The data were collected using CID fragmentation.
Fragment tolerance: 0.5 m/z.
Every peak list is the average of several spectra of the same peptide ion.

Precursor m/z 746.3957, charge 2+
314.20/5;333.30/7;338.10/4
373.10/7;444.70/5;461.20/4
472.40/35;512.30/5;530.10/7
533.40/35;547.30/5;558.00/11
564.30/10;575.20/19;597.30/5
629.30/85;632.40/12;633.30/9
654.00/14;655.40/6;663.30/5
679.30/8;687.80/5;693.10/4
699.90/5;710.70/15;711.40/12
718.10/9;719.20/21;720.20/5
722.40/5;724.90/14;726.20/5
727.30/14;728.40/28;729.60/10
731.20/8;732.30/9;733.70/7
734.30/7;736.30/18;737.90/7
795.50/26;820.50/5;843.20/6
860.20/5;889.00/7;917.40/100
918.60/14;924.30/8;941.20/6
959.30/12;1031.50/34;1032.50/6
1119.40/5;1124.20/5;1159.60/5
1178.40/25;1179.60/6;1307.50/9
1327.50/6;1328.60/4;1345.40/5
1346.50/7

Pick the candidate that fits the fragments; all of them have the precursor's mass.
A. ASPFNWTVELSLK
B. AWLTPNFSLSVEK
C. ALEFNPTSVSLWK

The answer is ALEFNPTSVSLWK, option C. Matched b and y ion counts: 3 for A, 5 for B and 18 for C.

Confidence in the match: secure
Ions assigned:
314.20,b3+
461.20,b4+
533.40,y4+
547.30,a5+
558.00,b5-NH3+
575.20,b5+
632.40,y5+
710.70,y12++
719.20,y6+
720.20,y6+ iso1
820.50,y7+
843.20,b8-NH3+
860.20,b8+
917.40,y8+
918.60,y8+ iso1
959.30,b9+
1031.50,y9+
1032.50,y9+ iso1
1159.60,b11+
1178.40,y10+
1179.60,y10+ iso1
1307.50,y11+
1327.50,b12-H2O+
1345.40,b12+